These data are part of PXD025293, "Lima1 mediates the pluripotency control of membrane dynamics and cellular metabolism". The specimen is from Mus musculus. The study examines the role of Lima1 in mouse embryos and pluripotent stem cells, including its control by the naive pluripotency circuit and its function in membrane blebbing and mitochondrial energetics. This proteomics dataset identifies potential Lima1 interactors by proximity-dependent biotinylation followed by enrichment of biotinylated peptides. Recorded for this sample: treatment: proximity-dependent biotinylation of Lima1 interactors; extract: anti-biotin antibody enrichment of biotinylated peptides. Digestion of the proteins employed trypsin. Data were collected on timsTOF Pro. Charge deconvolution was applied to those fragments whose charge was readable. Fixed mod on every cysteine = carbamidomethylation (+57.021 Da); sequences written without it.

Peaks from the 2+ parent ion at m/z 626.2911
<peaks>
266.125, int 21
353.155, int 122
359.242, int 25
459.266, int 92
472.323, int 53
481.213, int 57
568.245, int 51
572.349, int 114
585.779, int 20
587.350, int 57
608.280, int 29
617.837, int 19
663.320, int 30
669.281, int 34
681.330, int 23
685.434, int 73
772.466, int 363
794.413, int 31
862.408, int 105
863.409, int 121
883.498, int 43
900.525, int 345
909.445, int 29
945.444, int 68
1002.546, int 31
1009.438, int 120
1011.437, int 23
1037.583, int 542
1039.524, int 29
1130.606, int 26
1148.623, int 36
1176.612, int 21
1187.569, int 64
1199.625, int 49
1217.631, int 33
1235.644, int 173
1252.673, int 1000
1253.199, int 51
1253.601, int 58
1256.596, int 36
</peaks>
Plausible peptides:
1. LEM[Oxidation]CDDLLAR - 85%
Backbone bonds with an ion: 5 of 9 | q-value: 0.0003 | Protein: Heat shock 70 kDa protein 4 (Hspa4, Q61316) | Location: 307-316 | Neutral mass: 1250.568 Da | Termini: one end was not made by the enzyme | Stretches of unproven order: L1-E2, C4-D5, L8-R10
Peaks accounted for: y3 at 359.242, y4 at 472.323, y5 at 587.350, y7 at 862.408, y8-CH4SO at 945.444, y8 at 1009.438